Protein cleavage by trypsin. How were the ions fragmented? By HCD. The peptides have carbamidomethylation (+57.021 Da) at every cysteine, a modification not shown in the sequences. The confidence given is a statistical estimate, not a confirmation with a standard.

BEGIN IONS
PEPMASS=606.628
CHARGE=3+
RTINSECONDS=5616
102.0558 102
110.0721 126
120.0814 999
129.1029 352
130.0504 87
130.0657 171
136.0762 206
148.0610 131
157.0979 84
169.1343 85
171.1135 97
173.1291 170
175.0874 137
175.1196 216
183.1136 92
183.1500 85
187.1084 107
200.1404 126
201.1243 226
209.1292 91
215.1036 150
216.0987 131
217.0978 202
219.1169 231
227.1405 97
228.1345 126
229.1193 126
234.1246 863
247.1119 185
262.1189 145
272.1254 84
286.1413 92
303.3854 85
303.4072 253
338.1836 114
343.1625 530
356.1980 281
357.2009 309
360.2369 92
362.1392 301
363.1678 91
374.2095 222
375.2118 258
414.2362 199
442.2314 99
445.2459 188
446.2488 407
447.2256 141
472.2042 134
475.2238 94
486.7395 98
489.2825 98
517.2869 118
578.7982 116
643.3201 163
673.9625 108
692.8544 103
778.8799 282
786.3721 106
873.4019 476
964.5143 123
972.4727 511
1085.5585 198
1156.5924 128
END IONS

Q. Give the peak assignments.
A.
  102.0558 imm E
  110.0721 imm H
  120.0814 imm F
  175.1196 y1
  234.1246 a2
  262.1189 b2
  272.1254 internal GDV
  360.2369 y3
  486.7395 y8++
  489.2825 y4
  578.7982 y10++
  643.3201 y11++
  692.8544 y12++
  778.8799 y14++
  786.3721 y6
  873.4019 y7
  972.4727 y8
  1085.5585 y9
  1156.5924 y10

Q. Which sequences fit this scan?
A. NFGDVEAIVSCHEGKR - 99%

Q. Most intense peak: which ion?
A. m/z 120.0814 represents imm F, namely the immonium ion of phenylalanine.

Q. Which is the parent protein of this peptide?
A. Medium-chain acyl-CoA ligase ACSF2, mitochondrial (Acsf2, Q9VMR6), residues 59 to 74.

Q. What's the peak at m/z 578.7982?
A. The m/z 578.7982 peak is y10++, meaning the last 10 residues (AIVSCHEGKR), charge 2+.